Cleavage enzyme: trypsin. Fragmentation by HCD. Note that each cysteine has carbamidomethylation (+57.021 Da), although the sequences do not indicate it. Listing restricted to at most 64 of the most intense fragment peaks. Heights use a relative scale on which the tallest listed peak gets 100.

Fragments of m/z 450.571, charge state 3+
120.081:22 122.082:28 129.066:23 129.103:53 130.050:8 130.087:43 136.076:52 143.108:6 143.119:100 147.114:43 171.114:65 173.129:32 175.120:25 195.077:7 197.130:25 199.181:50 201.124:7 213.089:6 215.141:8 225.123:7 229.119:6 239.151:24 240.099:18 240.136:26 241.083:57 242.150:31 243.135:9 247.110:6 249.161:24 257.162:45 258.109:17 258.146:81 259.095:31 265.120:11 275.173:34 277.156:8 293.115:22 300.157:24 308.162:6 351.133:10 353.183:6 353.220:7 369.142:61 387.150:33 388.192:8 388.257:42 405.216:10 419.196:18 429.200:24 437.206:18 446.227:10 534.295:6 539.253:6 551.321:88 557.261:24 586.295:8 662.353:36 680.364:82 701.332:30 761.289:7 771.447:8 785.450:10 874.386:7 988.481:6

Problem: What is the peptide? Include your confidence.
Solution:
#1 AVEEQIEYLQK, probability 0.99

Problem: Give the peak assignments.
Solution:
147.11,y(1)
275.17,y(2)
388.26,y(3)
551.32,y(4)
680.36,y(5)
171.11,b(2)
300.16,b(3)
429.20,b(4)
557.26,b(5)
129.10,y(1)-H2O
130.09,y(1)-NH3
257.16,y(2)-H2O
258.15,y(2)-NH3
534.30,y(4)-NH3
662.35,y(5)-H2O
539.25,b(5)-H2O
143.12,a(2)
201.12,int. VE-CO
215.14,int. IE-CO
225.12,int. IE-H2O
229.12,int. VE
240.10,int. EQ-H2O
241.08,int. EE-H2O
242.15,int. QI
243.14,int. IE
249.16,int. YL-CO
258.11,int. EQ
259.10,int. EE
265.12,int. EY-CO
277.16,int. YL
293.12,int. EY
369.14,int. EEQ-H2O
387.15,int. EEQ
405.22,int. YLQ
136.08,imm Y

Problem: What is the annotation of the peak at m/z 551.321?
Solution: You are looking at y(4) at m/z 551.321, which corresponds to the last 4 residues (YLQK), charge 1+.

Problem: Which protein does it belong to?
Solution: E3 ubiquitin-protein ligase BRE1A (RNF20, Q5VTR2), residues 706 to 716.

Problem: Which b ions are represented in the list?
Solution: b2, b3, b4 and b5.